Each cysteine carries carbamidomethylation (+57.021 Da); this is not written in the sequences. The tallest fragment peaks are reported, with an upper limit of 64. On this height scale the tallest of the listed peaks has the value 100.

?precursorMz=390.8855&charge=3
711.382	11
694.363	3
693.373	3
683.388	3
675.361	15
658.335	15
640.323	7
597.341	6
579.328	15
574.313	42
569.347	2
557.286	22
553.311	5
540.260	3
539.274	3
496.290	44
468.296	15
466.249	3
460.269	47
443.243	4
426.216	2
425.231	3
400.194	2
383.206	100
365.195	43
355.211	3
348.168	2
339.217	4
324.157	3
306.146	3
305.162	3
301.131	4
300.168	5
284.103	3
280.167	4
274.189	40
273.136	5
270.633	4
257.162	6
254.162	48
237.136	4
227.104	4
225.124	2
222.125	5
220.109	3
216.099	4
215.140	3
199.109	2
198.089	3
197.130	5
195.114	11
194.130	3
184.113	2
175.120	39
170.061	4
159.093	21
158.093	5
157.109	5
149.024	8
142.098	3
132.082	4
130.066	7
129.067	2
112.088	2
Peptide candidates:
#1 RPEITNWVR, probability 99%
Formula: C52H83N17O14
Calculated mass: 1169.6305 Da
Share of listed intensity explained: 84%
Measured neutral mass: 1169.635 Da
Order taken from the database: R1-P2
Peak identities: 175.120 -> y1 | 274.189 -> y2 | 460.269 -> y3 | 574.313 -> y4 | 675.361 -> y5 | 254.162 -> b2 | 383.206 -> b3 | 496.290 -> b4 | 597.341 -> b5 | 711.382 -> b6 | 157.109 -> y1-H2O | 158.093 -> y1-NH3 | 257.162 -> y2-NH3 | 443.243 -> y3-NH3 | 222.125 -> y3-NH3++ | 557.286 -> y4-NH3 | 658.335 -> y5-NH3 | 237.136 -> b2-NH3 | 365.195 -> b3-H2O | 579.328 -> b5-H2O | 693.373 -> b6-H2O | 355.211 -> a3 | 468.296 -> a4 | 569.347 -> a5 | 683.388 -> a6 | 197.130 -> internal IT-H2O | 198.089 -> internal TN-H2O | 199.109 -> internal PE-CO | 215.140 -> internal IT | 216.099 -> internal TN | 227.104 -> internal PE | 273.136 -> internal NW-CO | 301.131 -> internal NW | 112.088 -> imm. R-NH3 | 159.093 -> imm. W

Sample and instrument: The sample is from Homo sapiens. Digest: trypsin. Tandem mass spectra were obtained by HCD.